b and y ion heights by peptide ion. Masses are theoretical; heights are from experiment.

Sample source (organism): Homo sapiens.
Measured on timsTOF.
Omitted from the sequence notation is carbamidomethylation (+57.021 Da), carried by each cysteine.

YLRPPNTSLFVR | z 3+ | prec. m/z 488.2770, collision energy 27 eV
1. 371.206|298 = b6²⁺
2. 421.256|401 = y3
3. 421.730|416 = b7²⁺
4. 433.256|276 = b3
5. 465.246|162 = b8²⁺
6. 467.261|423 = y8²⁺
7. 515.788|1000 = y9²⁺
8. 530.309|202 = b4
9. 534.340|584 = y4
10. 593.838|706 = y10²⁺
11. 621.372|302 = y5
12. 627.361|408 = b5
13. 650.380|559 = y11²⁺
14. 722.420|386 = y6
15. 741.404|382 = b6
16. 842.452|173 = b7
17. 929.484|121 = b8
18. 1042.568|210 = b9

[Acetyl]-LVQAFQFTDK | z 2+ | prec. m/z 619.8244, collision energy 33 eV
1. 262.140|168 = y2
2. 363.187|283 = y3
3. 383.229|209 = b3
4. 454.266|193 = b4
5. 510.256|212 = y4
6. 601.334|218 = b5
7. 638.314|841 = y5
8. 729.393|243 = b6
9. 785.383|1000 = y6
10. 856.420|511 = y7
11. 984.479|315 = y8
12. 1083.547|150 = y9

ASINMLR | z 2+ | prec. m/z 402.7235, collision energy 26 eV
1. 272.160|189 = b3
2. 288.203|477 = y2
3. 386.203|381 = b4
4. 419.243|167 = y3
5. 517.244|203 = b5
6. 533.286|1000 = y4
7. 646.370|381 = y5
8. 733.403|413 = y6

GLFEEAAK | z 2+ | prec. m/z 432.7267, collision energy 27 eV
1. 218.150|245 = y2
2. 289.187|236 = y3
3. 418.230|356 = y4
4. 547.272|339 = y5
5. 694.341|1000 = y6
6. 718.341|305 = b7

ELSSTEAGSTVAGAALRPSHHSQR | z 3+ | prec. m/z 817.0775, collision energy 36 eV
1. 243.134|302 = b2
2. 330.166|438 = b3
3. 658.850|365 = y12²⁺
4. 694.369|760 = y13²⁺
5. 718.325|141 = b7
6. 794.427|438 = y15²⁺
7. 866.453|724 = y17²⁺
8. 901.972|984 = y18²⁺
9. 966.493|635 = y19²⁺
10. 1060.533|271 = y21²⁺
11. 1104.049|1000 = y22²⁺

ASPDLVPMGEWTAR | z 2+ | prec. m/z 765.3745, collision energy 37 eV
1. 371.156|87 = b4
2. 484.240|485 = b5
3. 533.283|46 = y4
4. 583.309|242 = b6
5. 662.326|121 = y5
6. 680.361|32 = b7
7. 719.347|60 = y6
8. 811.402|66 = b8
9. 850.388|34 = y7
10. 868.423|43 = b9
11. 947.440|1000 = y8
12. 997.466|48 = b10
13. 1046.509|85 = y9
14. 1159.593|36 = y10
15. 1274.620|33 = y11
16. 1371.673|55 = y12

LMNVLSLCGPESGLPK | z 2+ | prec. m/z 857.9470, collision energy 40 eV
1. 244.166|471 = y2
2. 245.132|607 = b2
3. 357.250|351 = y3
4. 359.175|571 = b3
5. 414.271|283 = y4
6. 458.243|466 = b4
7. 501.303|309 = y5
8. 571.327|366 = b5
9. 630.346|361 = y6
10. 658.359|330 = b6
11. 727.398|262 = y7
12. 771.443|408 = b7
13. 784.420|1000 = y8
14. 931.474|403 = b8
15. 944.451|848 = y9
16. 988.495|230 = b9
17. 1057.535|639 = y10
18. 1144.567|670 = y11
19. 1257.651|293 = y12
20. 1356.719|251 = y13
21. 1358.644|120 = b13
22. 1470.762|272 = y14
23. 1471.728|293 = b14

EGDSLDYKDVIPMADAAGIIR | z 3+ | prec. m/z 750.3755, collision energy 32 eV
1. 288.203|143 = y2
2. 389.130|240 = b4
3. 401.287|93 = y3
4. 458.309|53 = y4
5. 502.214|103 = b5
6. 507.774|1000 = y10²⁺
7. 512.217|236 = b9²⁺
8. 529.346|180 = y5
9. 561.751|216 = b10²⁺
10. 564.316|275 = y11²⁺
11. 600.383|111 = y6
12. 617.241|79 = b6
13. 618.293|186 = b11²⁺
14. 666.820|291 = b12²⁺
15. 715.410|206 = y7
16. 732.340|139 = b13²⁺
17. 780.305|101 = b7
18. 786.447|176 = y8
19. 825.372|305 = b15²⁺
20. 860.890|263 = b16²⁺
21. 874.456|143 = y16²⁺
22. 908.400|160 = b8
23. 917.487|176 = y9
24. 1014.540|158 = y10
25. 1023.427|242 = b9
26. 1060.538|257 = y20²⁺
27. 1122.495|105 = b10
28. 1235.579|168 = b11

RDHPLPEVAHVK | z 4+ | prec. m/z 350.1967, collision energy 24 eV
1. 272.135|676 = b2
2. 383.240|500 = y3
3. 409.194|1000 = b3
4. 454.277|486 = y4
5. 553.346|408 = y5
6. 682.388|225 = y6

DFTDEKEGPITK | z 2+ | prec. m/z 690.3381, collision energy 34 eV
1. 248.160|1000 = y2
2. 458.297|419 = y4
3. 479.177|339 = b4
4. 515.319|460 = y5
5. 608.220|403 = b5
6. 644.361|637 = y6
7. 772.456|355 = y7
8. 865.357|597 = b7
9. 901.499|637 = y8
10. 922.379|355 = b8
11. 1016.526|234 = y9
12. 1019.432|387 = b9
13. 1117.573|645 = y10
14. 1132.516|557 = b10

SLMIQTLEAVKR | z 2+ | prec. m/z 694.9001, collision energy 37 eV
1. 332.164|1000 = b3
2. 445.248|860 = b4
3. 602.362|664 = y5
4. 715.446|561 = y6
5. 816.494|486 = y7
6. 916.481|467 = b8
7. 944.552|393 = y8
8. 1057.636|365 = y9
9. 1086.586|393 = b10

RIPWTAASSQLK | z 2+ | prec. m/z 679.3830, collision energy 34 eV
1. 260.197|300 = y2
2. 270.192|382 = b2
3. 367.245|314 = b3
4. 388.255|473 = y3
5. 475.287|309 = y4
6. 553.325|324 = b4
7. 562.320|324 = y5
8. 633.357|406 = y6
9. 654.372|386 = b5
10. 704.394|343 = y7
11. 725.409|850 = b6
12. 796.446|923 = b7
13. 805.441|319 = y8
14. 883.478|947 = b8
15. 970.510|222 = b9
16. 991.521|604 = y9
17. 1088.573|280 = y10
18. 1098.569|1000 = b10
19. 1211.653|275 = b11

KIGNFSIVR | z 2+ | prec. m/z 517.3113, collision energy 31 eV
1. 242.186|193 = b2
2. 274.187|160 = y2
3. 387.271|232 = y3
4. 647.351|47 = b6
5. 792.436|188 = y7
6. 859.504|74 = b8
7. 905.520|1000 = y8

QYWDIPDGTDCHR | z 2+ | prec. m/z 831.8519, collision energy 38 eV
1. 292.129|140 = b2
2. 312.178|155 = y2
3. 472.209|222 = y3
4. 478.208|102 = b3
5. 587.235|259 = y4
6. 593.235|350 = b4
7. 688.283|97 = y5
8. 706.320|125 = b5
9. 745.305|271 = y6
10. 860.332|165 = y7
11. 918.399|127 = b7
12. 957.384|1000 = y8
13. 975.421|76 = b8
14. 1070.468|244 = y9
15. 1185.495|119 = y10
16. 1371.575|89 = y11
17. 1488.585|87 = b12